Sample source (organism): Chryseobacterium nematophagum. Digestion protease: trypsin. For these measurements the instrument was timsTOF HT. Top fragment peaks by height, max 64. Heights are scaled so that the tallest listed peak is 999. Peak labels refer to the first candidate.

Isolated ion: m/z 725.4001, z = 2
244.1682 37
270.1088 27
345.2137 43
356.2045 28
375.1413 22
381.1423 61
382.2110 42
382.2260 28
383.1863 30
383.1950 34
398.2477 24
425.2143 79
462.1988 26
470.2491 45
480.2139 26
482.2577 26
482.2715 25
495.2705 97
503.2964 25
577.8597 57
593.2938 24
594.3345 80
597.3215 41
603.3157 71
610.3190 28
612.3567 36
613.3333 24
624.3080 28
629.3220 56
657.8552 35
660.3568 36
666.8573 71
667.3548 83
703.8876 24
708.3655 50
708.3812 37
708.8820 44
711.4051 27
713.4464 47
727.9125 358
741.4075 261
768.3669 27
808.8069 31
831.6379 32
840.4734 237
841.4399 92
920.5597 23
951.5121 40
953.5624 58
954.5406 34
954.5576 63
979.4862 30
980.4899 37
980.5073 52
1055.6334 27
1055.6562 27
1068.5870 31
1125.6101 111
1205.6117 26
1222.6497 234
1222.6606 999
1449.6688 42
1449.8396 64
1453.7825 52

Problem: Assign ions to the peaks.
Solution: 244.17 [y2 +PK], 495.27 [y4 +NH], 594.33 [y5 +V], 741.41 [y6 +F], 840.47 [y7 +V], 953.56 [y8 +I], 1068.59 [y9 +D], 1125.61 [y10 +G], 1222.66 [y11 +P], 382.21 [b4], 610.32 [b6 +DI], 603.32 [y11-NH3++], 666.86 [y12-H2O++], 667.35 [y12-NH3++], 480.21 [b5-NH3], 593.29 [b6-NH3], 270.11 [int PGD], 383.20 [int PGDI], 954.56 [y8 isotope]

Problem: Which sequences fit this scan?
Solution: VQPGDIVFVNHPK
Est. probability: 99%

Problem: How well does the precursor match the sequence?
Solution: From the calculated m/z, 725.3961, an error of +5.5 ppm follows.

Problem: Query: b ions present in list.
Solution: b4 and b6.

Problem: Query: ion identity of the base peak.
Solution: The peak at m/z 1222.6606 comes from y11, that is, the last 11 residues (PGDIVFVNHPK), charge 1+.

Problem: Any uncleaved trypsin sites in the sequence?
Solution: No missed sites.